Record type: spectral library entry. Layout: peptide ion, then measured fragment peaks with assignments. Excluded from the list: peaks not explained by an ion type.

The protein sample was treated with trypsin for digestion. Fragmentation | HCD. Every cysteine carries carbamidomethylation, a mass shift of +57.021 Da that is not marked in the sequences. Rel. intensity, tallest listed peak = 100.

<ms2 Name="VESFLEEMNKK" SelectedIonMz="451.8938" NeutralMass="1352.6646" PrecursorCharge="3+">
<MZ>147.113 201.123 229.119 275.206 316.151 348.192 389.253 446.236 520.291 563.282 649.334 760.368 778.374 891.459</MZ>
<int>88.9 100.0 44.6 9.8 10.2 10.1 19.3 17.9 21.5 29.4 42.9 16.3 64.1 47.9</int>
<ann>"y1" "a2" "b2" "y2" "b3" "SFL internal" "y3" "y7++" "y4" "y9++" "y5" "y6-H2O" "y6" "y7"</ann>
</ms2>
Certainty: 0.90

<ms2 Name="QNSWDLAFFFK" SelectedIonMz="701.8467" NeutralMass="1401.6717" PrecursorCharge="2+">
<MZ>147.113 159.093 225.097 226.083 243.110 294.182 441.250 588.319 659.360 692.842 772.446 797.359 887.472 1073.547 1160.580</MZ>
<int>60.6 100.0 22.8 26.9 21.5 50.5 38.9 51.1 30.6 20.4 48.2 27.4 72.3 24.9 26.0</int>
<ann>"y1" "immonium W" "b2-H2O" "b2-NH3" "b2" "y2" "y3" "y4" "y5" "p-H2O++" "y6" "b7-H2O" "y7" "y8" "y9"</ann>
</ms2>
Certainty: 0.99

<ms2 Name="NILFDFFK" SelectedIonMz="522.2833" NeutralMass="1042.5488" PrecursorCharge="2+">
<MZ>120.081 129.103 147.114 200.140 228.133 294.183 376.189 441.249 556.278 703.350 816.428</MZ>
<int>34.5 19.9 18.9 100.0 16.2 22.9 15.9 15.6 15.6 18.1 30.3</int>
<ann>"immonium F" "y1-H2O" "y1" "a2" "b2" "y2" "LFD internal" "y3" "y4" "y5" "y6"</ann>
</ms2>
Certainty: 0.99

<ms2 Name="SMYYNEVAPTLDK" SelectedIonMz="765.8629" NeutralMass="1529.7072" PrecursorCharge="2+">
<MZ>187.144 191.085 197.128 199.107 201.124 215.139 216.099 219.080 229.119 244.094 262.141 278.115 299.139 327.137 343.160 375.228 382.145 407.156 427.218 555.316 573.326 626.349 644.363 743.432 854.472 872.477 969.493 986.520 1312.646</MZ>
<int>15.9 62.9 11.9 8.6 8.6 48.3 8.3 53.3 8.7 18.4 33.5 9.1 35.8 9.3 10.5 26.4 30.9 8.8 15.9 9.9 100.0 9.7 68.4 35.8 7.9 16.0 10.2 44.3 17.7</int>
<ann>"TL-CO internal" "a2" "TL-H2O internal" "PT internal" "EV-CO internal" "TL internal" "NE-CO internal" "b2" "EV internal" "NE internal" "y2" "YN internal" "YY-CO internal" "YY internal" "NEV internal" "y3" "b3" "YNE internal" "PTLD internal" "y5-H2O" "y5" "y6-H2O" "y6" "y7" "y8-H2O" "y8" "y9-NH3" "y9" "y11"</ann>
</ms2>
Certainty: 0.99